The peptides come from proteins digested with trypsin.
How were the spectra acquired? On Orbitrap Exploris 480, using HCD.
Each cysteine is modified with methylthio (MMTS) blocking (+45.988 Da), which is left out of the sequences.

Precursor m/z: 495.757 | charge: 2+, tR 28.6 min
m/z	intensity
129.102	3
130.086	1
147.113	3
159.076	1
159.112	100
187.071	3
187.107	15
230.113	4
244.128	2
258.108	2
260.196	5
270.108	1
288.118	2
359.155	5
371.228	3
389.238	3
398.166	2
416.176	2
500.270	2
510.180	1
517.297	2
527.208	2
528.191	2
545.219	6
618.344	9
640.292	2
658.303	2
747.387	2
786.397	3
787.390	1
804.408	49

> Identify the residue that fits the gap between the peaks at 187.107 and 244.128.
Gap of 57.021 observed, consistent with residue mass 57.021 for glycine (G).

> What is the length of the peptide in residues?
Residues: 9.

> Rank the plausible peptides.
SVGETQELK
Reliability: firm
Competing matches: none

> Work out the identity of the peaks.
a2 = 159.112 | y7 = 804.408 | b2 = 187.107 | y5 = 618.344 | y2 = 260.196 | internal ETQ = 359.155 | internal TQ = 230.113 | y3 = 389.238 | y3-H2O = 371.228 | internal GE = 187.071 | y1 = 147.113 | y7-H2O = 786.397 | y1-H2O = 129.102 | y6 = 747.387 | b3 = 244.128 | internal QE = 258.108 | y4 = 517.297 | y4-NH3 = 500.270 | internal GET = 288.118 | internal GETQ = 416.176 | y1-NH3 = 130.086 | internal GET-H2O = 270.108 | internal GE-CO = 159.076

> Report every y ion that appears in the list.
y1, y2, y3, y4, y5, y6 and y7.